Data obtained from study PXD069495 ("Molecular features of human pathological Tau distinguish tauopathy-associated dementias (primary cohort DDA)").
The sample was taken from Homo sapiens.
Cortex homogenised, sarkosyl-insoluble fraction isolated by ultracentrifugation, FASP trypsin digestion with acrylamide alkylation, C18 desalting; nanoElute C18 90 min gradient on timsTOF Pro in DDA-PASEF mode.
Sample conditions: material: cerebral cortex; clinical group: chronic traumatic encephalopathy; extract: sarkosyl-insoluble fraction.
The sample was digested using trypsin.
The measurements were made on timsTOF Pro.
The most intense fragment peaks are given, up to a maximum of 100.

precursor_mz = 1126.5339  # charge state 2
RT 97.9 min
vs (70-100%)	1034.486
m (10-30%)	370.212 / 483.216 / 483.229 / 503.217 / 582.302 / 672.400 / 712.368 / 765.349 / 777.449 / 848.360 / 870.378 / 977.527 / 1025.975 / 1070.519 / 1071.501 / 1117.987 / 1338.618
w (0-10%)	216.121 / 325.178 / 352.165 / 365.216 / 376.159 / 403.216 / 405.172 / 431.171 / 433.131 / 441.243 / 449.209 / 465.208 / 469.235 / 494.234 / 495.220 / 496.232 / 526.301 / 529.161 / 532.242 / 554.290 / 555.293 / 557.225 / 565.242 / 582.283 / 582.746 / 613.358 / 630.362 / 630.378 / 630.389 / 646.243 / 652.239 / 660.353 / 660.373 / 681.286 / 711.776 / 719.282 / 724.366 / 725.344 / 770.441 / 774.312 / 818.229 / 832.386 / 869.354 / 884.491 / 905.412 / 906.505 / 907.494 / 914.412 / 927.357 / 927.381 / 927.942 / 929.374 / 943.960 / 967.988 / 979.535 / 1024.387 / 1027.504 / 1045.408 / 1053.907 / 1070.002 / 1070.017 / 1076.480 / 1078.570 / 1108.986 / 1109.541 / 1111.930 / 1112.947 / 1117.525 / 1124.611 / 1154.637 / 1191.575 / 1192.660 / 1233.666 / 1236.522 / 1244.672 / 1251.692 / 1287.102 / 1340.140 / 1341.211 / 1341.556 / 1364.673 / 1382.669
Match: (ac)-AAPSGGVNC(pam)EEFAEFQELLK
Certainty: 99%
Competing matches: nothing close
Elemental formula: C99H150N24O34S
Precursor mass error: +2.9 ppm
Matched intensity: 30%
Cleavages seen: 10 of 19
Taxon: Homo sapiens
Neutral mass: 2251.053 Da
Order taken from the database: P3-G6, N8-C9, Q16-K20
Fragment annotation:
int EFQ: 405.17
b6-H2O: 465.21
b6: 483.22
int FAEF: 495.22
a7: 554.29
b7: 582.28
y5-NH3: 613.36
y5: 630.38
y6: 777.45
b9: 870.38
y15-NH3++: 905.41
y7: 906.51
y8: 977.53
y18-NH3++: 1025.98
y18++: 1034.49
y19++: 1070.00
p-H2O++: 1117.53
y9: 1124.61
y11-H2O: 1364.67
y11: 1382.67